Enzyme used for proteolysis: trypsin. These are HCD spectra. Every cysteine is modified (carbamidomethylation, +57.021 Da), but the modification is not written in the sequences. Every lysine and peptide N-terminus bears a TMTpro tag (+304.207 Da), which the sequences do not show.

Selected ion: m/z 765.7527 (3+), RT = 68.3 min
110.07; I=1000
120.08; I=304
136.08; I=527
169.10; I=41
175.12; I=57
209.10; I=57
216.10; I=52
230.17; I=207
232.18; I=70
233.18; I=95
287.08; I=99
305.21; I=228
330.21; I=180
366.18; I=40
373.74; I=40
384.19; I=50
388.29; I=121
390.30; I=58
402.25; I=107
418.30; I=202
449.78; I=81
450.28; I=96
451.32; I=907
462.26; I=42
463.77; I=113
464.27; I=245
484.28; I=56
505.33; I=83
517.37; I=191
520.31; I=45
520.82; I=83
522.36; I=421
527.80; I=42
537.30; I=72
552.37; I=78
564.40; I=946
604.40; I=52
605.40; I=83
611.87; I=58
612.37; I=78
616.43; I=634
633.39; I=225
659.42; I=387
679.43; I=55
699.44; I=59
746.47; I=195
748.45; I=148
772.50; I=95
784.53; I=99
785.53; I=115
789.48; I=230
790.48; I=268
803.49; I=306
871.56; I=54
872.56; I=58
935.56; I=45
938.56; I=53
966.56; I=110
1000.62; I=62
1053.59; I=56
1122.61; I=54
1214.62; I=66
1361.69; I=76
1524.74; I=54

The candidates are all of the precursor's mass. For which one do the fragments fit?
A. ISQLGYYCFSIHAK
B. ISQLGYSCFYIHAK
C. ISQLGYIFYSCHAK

Best fit: B

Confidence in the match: 99%
Peak annotations: 451.32 [y1], 522.36 [y2], 659.42 [y3], 330.21 [y3²⁺], 772.50 [y4], 935.56 [y5], 418.30 [b1], 505.33 [b2], 633.39 [b3], 746.47 [b4], 803.49 [b5], 966.56 [b6], 1053.59 [b7], 390.30 [a1], 605.40 [a3], 938.56 [a6], 209.10 [int. HA], 216.10 [int. SQ], 110.07 [immonium H], 120.08 [immonium F], 136.08 [immonium Y], 305.21 [whole tag]